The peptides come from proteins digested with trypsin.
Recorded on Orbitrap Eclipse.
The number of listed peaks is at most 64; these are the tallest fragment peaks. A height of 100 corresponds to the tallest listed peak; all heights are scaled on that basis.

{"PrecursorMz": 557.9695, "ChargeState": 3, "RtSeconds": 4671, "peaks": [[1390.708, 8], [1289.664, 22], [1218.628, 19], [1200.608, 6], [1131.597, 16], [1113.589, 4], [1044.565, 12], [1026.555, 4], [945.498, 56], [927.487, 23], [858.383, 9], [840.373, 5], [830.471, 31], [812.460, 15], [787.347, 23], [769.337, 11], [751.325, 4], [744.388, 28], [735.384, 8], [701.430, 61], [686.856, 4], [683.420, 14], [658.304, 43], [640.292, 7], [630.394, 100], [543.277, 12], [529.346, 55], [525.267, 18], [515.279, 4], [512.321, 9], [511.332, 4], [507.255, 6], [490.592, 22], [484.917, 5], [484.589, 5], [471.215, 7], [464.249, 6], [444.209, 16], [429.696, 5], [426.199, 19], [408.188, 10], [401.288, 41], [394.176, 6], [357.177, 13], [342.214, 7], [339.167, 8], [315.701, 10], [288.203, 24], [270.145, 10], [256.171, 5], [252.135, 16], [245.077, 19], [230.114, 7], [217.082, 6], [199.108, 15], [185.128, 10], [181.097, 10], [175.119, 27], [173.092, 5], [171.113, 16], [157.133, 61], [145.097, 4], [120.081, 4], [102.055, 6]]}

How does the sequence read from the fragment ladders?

The precursor is at m/z 557.9695, its charge is 3+, and its neutral mass is 1670.887 Da.

y ladder as read from the C-terminus, with water plus a proton (19.018) as the base:
y1 175.119: +156.101 = R
y2 288.203: +113.084 = L/I
y3 401.288: +113.085 = L/I
y4 529.346: +128.058 = Q
y5 630.394: +101.048 = T
y6 701.430: +71.036 = A
y7 830.471: +129.041 = E
y8 945.498: +115.027 = D
y9 1044.565: +99.067 = V
y10 1131.597: +87.032 = S
y11 1218.628: +87.031 = S
y12 1289.664: +71.036 = A
y13 1390.708: +101.044 = T
Subtracting the last y ion from MH+: 281.19 = a stretch of undetermined residues

Result: (281.19 Da)TASSVDEATQLLR, incomplete where a mass is shown. Mass does not tell L from I, so L stands for either.

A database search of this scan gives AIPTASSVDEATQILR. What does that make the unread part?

281.19 = AIP (calculated 281.174)
The whole peptide comes to 1670.884 Da, against 1670.887 measured.

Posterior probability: 0.99
Fragment matches: 175.12 [y1], 288.20 [y2], 401.29 [y3], 529.35 [y4], 630.39 [y5], 315.70 [y5(2+)], 701.43 [y6], 830.47 [y7], 945.50 [y8], 1044.57 [y9], 1131.60 [y10], 1218.63 [y11], 1289.66 [y12], 1390.71 [y13], 744.39 [y14(2+)], 185.13 [b2], 511.33 [y4-H2O], 512.32 [y4-NH3], 683.42 [y6-H2O], 342.21 [y6-H2O(2+)], 812.46 [y7-H2O], 927.49 [y8-H2O], 464.25 [y8-H2O(2+)], 1026.56 [y9-H2O], 1113.59 [y10-H2O], 1200.61 [y11-H2O], 686.86 [y13-H2O(2+)], 735.38 [y14-H2O(2+)], 157.13 [a2], 145.10 [internal TA-CO], 171.11 [internal PT-CO], 173.09 [internal TA], 181.10 [internal PT-H2O], 199.11 [internal PT], 217.08 [internal DE-CO], 230.11 [internal TQ], 245.08 [internal DE], 252.14 [internal PTA-H2O], 270.15 [internal PTA], 357.18 [internal PTAS], 444.21 [internal PTASS], 543.28 [internal PTASSV], 102.06 [imm. E]